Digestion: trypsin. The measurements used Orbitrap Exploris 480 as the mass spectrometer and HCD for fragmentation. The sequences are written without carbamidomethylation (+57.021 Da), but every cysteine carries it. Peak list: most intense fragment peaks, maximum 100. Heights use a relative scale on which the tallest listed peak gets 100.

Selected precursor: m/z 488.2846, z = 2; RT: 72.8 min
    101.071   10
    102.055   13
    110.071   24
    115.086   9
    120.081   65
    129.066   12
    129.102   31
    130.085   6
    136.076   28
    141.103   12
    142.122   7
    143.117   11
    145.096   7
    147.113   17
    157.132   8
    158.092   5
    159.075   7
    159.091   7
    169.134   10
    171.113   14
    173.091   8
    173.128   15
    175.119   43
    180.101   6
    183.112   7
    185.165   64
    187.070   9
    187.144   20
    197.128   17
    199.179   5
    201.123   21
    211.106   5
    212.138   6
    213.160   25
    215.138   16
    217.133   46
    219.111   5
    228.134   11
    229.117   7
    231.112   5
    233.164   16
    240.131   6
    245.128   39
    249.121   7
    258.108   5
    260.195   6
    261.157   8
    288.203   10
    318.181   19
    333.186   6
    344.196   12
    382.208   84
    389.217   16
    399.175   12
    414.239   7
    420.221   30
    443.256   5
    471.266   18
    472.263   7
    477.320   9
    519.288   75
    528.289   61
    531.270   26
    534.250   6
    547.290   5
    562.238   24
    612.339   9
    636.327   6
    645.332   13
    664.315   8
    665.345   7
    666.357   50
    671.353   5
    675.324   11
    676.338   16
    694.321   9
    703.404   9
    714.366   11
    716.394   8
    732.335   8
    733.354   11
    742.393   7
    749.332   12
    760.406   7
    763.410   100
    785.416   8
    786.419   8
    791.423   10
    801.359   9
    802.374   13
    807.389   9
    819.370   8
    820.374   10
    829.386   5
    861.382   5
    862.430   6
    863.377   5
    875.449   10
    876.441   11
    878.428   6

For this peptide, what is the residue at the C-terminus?
Arginine (R).

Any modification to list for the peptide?
Modifications to report: none.

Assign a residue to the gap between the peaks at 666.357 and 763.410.
Measured gap 97.053 versus residue mass 97.053: a match to proline (P).

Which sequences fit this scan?
IVPFVSTGR
P(correct): 0.99

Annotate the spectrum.
175.119 (y(1)) | 333.186 (y(3)) | 420.221 (y(4)) | 519.288 (y(5)) | 666.357 (y(6)) | 763.410 (y(7)) | 382.208 (y(7)^2+) | 213.160 (b(2)) | 158.092 (y(1)-NH3) | 185.165 (a(2)) | 344.196 (internal-VPF) | 120.081 (imm(F))
Probably mixed in: HGGFYLGSIGGPAAR/3 at m/z 487.25, with 399.175 (b(4)) | 471.266 (y(5)) | 528.289 (y(6)) | 562.238 (b(5)) | 675.324 (b(6))